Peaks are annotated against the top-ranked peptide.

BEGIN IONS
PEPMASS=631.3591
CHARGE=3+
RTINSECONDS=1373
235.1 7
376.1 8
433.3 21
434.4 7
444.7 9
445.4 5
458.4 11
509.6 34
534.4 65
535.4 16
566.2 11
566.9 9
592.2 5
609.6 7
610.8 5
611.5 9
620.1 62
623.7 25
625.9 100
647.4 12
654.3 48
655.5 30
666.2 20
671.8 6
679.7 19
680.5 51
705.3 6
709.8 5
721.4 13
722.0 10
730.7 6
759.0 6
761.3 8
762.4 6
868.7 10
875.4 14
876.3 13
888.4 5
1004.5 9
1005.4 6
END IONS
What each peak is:
- y3, 534.4
- y9^2, 620.1
- b4, 654.3
- b7^2, 509.6
- b9^2, 623.7
- y2, 433.3
- b10^2, 679.7
- y3 13C, 535.4
- y6, 875.4
- b11-18^2, 721.4
- y4, 647.4
- b2, 458.4
- b8^2, 566.2
- b6^2, 444.7
- y7, 1004.5
- y1, 376.1
- y5, 761.3
- y2 13C, 434.4
- b11^2, 730.7
- y7 13C, 1005.4
- b6, 888.4
Candidate peptides:
* (+229.16)-EVPVPHENNLTGK(+229.16) [0.99]
Modifications: a TMT 6/10/11-plex tag on the N-terminus and a TMT 6/10/11-plex tag on K13; Molecular formula: C78[13C]8H140N20[15N]2O25; Calculated mass: 1891.0569 Da; Precursor error: -0.8 ppm; Intensity explained: 57%; Cleavages seen: 9 of 12; Protein: Zinc finger protein 616 (ZNF616, Q08AN1); Residues: 110-122; Species: Homo sapiens; Neutral mass: 1891.055 Da; Stretches of unproven order: E1-V2, P3-V4, P5-H6

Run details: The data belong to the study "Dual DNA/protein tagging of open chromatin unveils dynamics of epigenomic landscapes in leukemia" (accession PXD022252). The sample comes from Homo sapiens. Biotin-labelled nuclear lysates enriched on streptavidin beads, on-bead LysC/trypsin digestion, TMT labelling, pooling, basic reversed-phase fractionation into 24 fractions; nanoLC on Accucore C18, Orbitrap Fusion with SPS-MS3 TMT quantification. Conditions of this sample: material: nuclear lysate; extract: streptavidin enrichment of biotin-tagged chromatin proteins. The proteins underwent trypsin digestion. Peptides were fragmented with CID and the spectra were recorded on LTQ Orbitrap. Fragments were measured at unit resolution, so match them within 0.5 m/z.